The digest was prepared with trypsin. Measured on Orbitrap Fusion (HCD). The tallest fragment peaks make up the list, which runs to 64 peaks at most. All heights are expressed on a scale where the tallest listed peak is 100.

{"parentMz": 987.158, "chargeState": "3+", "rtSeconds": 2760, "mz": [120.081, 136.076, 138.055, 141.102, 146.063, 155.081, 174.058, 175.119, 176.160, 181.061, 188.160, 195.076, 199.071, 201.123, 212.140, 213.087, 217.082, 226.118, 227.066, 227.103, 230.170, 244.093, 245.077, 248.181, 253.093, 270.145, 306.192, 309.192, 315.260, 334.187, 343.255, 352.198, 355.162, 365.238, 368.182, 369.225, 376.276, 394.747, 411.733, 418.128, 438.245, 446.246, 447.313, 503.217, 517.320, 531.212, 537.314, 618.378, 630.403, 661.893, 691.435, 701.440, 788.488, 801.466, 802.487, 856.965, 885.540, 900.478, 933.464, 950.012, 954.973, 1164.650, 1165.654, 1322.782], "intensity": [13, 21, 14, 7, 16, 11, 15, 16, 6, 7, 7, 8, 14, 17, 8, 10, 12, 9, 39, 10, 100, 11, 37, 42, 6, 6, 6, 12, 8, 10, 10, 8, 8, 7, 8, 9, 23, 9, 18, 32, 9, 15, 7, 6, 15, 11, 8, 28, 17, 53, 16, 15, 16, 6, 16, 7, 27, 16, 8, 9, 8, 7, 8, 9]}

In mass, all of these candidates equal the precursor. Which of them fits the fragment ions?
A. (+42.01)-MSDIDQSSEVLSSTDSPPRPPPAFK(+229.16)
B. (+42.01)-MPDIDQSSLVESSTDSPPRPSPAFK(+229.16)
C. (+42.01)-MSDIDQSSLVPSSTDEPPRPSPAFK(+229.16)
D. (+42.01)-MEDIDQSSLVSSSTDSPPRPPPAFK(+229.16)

Option D, (+42.01)-MEDIDQSSLVSSSTDSPPRPPPAFK(+229.16).

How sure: 98%
Explained peaks:
imm F	120.081
a1	146.063
b1	174.058
whole tag	230.170
y1	376.276
y5²⁺	394.747
b3	418.128
int SPPR	438.245
a4	503.217
b4	531.212
y9²⁺	618.378
y10²⁺	661.893
y4	691.435
y5	788.488
y14²⁺	856.965
y6	885.540
y15²⁺	900.478
y16²⁺	950.012
y10	1322.782